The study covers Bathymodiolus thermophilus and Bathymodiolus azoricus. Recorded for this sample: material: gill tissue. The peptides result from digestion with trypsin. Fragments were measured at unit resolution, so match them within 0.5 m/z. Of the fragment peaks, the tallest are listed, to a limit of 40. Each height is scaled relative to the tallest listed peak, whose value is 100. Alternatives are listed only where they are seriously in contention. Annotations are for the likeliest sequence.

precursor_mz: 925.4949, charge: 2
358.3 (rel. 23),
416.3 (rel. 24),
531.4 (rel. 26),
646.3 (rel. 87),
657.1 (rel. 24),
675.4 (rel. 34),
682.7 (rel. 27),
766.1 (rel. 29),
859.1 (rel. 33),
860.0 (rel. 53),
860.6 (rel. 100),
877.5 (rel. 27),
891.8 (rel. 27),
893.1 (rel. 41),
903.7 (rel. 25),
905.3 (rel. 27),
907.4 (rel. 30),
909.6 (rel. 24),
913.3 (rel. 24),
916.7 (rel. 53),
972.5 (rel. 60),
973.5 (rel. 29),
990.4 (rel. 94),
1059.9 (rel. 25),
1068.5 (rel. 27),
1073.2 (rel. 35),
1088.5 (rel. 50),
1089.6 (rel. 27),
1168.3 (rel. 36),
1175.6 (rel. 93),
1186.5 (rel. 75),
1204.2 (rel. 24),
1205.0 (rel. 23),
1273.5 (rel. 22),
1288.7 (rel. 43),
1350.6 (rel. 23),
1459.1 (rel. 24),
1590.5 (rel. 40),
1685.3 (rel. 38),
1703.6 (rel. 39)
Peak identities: y4+ at 416.3, y5+ at 531.4, y6+ at 646.3, b6+ at 675.4, y8+ at 860.6, b8+ at 877.5, precursor-H2O++ at 916.7, b9-H2O+ at 972.5, b9+ at 990.4, y10+ at 1088.5, y10+ isotope at 1089.6, y11+ at 1175.6, b11-H2O+ at 1186.5, y12+ at 1288.7, b15+ at 1590.5, b16+ at 1703.6
Shortlist:
1. VVDFTLSDITIDN(deam)GVIK: 98%
PTMs: deamidation on N13; Formula: C83H136N18O29; Theoretical neutral mass: 1848.9721 Da; Share of listed intensity explained: 56%; Bonds covered: 10 of 16